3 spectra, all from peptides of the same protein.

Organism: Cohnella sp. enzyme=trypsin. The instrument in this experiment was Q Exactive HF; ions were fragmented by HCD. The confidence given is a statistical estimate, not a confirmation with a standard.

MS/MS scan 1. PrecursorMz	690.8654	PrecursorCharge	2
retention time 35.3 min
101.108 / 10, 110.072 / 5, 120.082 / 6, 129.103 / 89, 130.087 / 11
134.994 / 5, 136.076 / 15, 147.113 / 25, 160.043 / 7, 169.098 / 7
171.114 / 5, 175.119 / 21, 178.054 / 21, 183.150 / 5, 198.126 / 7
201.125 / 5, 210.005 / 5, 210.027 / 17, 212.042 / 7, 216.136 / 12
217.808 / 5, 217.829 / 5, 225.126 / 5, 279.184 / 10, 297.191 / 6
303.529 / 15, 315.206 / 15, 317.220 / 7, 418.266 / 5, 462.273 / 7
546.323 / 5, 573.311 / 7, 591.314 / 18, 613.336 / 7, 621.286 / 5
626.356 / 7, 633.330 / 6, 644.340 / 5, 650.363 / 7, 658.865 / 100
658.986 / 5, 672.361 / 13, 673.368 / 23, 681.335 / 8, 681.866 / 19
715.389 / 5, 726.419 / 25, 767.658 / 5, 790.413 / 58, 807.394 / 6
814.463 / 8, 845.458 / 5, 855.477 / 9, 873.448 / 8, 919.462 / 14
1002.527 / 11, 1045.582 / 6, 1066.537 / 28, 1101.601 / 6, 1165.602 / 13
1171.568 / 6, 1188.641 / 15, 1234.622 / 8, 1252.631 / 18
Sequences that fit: {"KSVFEPM(ox)QTGIK": "99%"}
Explained peaks: 658.87 = p-CH4SO++, 129.10 = y1-H2O, 790.41 = y7, 1066.54 = y9, 726.42 = y7-CH4SO, 147.11 = y1, 681.87 = p-H2O++, 591.31 = b5, 1252.63 = y11, 315.21 = b3, 919.46 = y8, 1165.60 = y10, 216.14 = b2, 130.09 = y1-NH3, 1002.53 = y9-CH4SO, 101.11 = a1, 1234.62 = b11, 573.31 = b5-H2O, 198.13 = b2-H2O, 462.27 = b4, 317.22 = y3, 1101.60 = y10-CH4SO, 120.08 = immonium F, 297.19 = b3-H2O, 418.27 = y4, 546.32 = y5

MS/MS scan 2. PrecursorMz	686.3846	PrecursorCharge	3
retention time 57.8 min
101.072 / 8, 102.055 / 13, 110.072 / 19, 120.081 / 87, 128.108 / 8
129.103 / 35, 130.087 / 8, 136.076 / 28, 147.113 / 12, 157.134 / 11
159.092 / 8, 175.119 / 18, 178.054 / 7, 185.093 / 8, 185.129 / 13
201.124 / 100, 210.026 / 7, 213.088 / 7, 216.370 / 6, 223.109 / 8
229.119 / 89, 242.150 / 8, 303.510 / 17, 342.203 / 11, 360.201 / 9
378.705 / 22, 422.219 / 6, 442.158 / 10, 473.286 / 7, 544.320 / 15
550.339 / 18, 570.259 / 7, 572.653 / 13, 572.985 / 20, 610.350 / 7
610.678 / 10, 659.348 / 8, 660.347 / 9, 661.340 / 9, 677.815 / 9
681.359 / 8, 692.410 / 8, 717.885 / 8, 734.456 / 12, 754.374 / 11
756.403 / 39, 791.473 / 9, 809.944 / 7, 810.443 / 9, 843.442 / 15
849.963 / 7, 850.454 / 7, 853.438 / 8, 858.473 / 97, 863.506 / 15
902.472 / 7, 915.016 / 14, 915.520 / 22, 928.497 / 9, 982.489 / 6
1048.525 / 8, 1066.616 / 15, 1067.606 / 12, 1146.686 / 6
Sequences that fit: {"DILPDNDKALVEAIGAFKK": "99%"}
Explained peaks: 201.12 = a2, 858.47 = y16++, 229.12 = b2, 120.08 = immonium F, 129.10 = y1-H2O, 915.52 = y17++ 13C, 572.99 = y16+++ 13C, 550.34 = y5, 863.51 = y8, 915.02 = y17++, 102.06 = immonium E, 185.13 = int AL, 572.65 = y16+++, 147.11 = y1, 734.46 = y7, 342.20 = b3, 157.13 = int AL-CO, 442.16 = int PDND, 810.44 = y15++ 13C, 185.09 = int PD-CO, 242.15 = int AIG, 130.09 = y1-NH3, 849.96 = y16-NH3++, 809.94 = y15++, 213.09 = int PD, 610.35 = y17+++, 1146.69 = y11, 982.49 = b9

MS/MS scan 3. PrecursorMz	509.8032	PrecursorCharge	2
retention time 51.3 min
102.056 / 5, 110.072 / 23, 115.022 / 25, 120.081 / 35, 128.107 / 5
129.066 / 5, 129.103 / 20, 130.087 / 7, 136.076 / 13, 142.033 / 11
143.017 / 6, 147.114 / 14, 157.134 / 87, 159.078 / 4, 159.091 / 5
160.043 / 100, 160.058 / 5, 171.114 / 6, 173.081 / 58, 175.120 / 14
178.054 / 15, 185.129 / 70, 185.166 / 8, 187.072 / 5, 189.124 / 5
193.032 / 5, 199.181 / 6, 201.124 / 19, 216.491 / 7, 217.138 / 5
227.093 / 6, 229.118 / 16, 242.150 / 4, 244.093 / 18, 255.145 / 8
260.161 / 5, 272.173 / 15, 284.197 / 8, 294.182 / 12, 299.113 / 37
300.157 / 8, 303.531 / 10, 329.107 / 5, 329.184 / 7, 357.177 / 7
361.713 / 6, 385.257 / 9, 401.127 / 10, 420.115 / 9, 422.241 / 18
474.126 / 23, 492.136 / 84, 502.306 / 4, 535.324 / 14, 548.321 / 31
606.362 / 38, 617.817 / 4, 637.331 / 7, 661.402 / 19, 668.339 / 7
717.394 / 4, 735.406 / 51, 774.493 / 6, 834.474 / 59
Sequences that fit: {"ALVEAIGAFK": "99%"}
Explained peaks: 157.13 = a2, 185.13 = b2, 834.47 = y8, 735.41 = y7, 606.36 = y6, 120.08 = immonium F, 129.10 = y1-H2O, 422.24 = y4, 535.32 = y5, 147.11 = y1, 294.18 = y2, 284.20 = b3, 300.16 = int VEA, 130.09 = y1-NH3, 102.06 = immonium E, 717.39 = y7-H2O, 242.15 = int AIG

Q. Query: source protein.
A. ATP synthase subunit alpha (atpA, A0ABT6TVB1, Cohnella hashimotonis).

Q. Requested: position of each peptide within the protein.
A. KSVFEPMQTGIK (140-151), DILPDNDKALVEAIGAFKK (480-498), ALVEAIGAFK (488-497).

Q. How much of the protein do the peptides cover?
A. 31/504 residues (6%).